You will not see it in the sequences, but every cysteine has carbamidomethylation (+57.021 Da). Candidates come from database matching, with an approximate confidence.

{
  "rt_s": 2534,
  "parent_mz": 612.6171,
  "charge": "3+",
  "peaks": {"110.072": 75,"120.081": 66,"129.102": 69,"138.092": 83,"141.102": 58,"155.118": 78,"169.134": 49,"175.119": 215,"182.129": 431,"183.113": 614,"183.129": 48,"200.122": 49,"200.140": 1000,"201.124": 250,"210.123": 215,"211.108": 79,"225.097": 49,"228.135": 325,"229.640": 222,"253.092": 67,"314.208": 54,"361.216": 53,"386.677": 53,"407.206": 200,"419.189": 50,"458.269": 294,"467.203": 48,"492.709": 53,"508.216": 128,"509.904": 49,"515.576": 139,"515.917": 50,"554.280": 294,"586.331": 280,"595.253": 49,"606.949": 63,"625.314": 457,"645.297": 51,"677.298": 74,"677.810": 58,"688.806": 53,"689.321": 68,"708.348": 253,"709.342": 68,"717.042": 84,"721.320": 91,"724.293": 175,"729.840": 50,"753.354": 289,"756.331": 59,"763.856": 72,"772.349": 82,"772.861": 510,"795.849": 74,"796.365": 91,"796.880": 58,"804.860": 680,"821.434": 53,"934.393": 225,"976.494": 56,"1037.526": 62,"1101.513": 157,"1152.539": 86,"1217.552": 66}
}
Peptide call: QVPASHDSELM(ox)AFMTR, probability 99%
Chemical formula: C77H122N22O26S2 | Theoretical neutral mass: 1834.8342 Da | Cleavages seen: 9 of 15 | Order taken from the database: Q1-V2, A4-S5, H6-D7, S8-L10, M14-T15
Ions assigned:
a2: 200.140
y14(2+): 804.860
y14-CH4SO(2+): 772.861
y5: 625.314
b2: 228.135
y4: 554.280
y6-CH4SO: 708.348
b9-NH3: 934.393
b2-H2O: 210.123
y1: 175.119
y3: 407.206
y9: 1101.513
internal PASHD: 508.216
y10-CH4SO: 1152.539
y6: 772.349
b2-NH3: 211.108
imm H: 110.072
y14-H2O(2+): 795.849
y11(2+): 677.298
internal HD: 253.092
imm F: 120.081
parent-NH3(3+): 606.949
y13(2+): 756.331
y6(2+): 386.677
y7-CH4SO: 821.434
y11-CH4SO(2+): 645.297
internal SH: 225.097
b9-H2O(2+): 467.203

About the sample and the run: Organism: Homo sapiens. The digestion used trypsin. For these spectra the fragmentation method was HCD.